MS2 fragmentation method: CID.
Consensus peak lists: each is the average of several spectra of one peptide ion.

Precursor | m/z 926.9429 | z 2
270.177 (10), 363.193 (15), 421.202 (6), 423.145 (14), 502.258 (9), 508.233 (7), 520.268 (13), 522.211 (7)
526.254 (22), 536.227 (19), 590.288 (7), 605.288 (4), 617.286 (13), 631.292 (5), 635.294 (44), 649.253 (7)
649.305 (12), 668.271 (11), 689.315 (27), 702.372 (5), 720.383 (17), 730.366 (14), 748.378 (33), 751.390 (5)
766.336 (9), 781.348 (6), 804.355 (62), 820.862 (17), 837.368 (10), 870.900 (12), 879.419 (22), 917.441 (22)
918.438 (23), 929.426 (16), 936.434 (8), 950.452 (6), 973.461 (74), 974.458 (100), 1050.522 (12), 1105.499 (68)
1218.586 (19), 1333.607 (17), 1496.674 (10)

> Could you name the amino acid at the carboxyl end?
Arginine (R).

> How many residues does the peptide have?
Its length is 16 residues.

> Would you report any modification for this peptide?
Yes. What should be reported: deamidation on N11.

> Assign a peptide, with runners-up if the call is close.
{"LVGSYDIMGIN(+0.98)YYTSR": 0.99}

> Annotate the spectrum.
363.193 [y3], 526.254 [y4], 689.315 [y5], 804.355 [y6], 917.441 [y7], 974.458 [y8], 1105.499 [y9], 1218.586 [y10], 1333.607 [y11], 1496.674 [y12], 820.862 [y14^2], 270.177 [b3], 520.268 [b5], 635.294 [b6], 748.378 [b7], 879.419 [b8], 936.434 [b9], 508.233 [y4-H2O], 502.258 [b5-H2O], 617.286 [b6-H2O], 730.366 [b7-H2O], 720.383 [a7], 918.438 [prec-NH3^2], 423.145 [internal GSYD]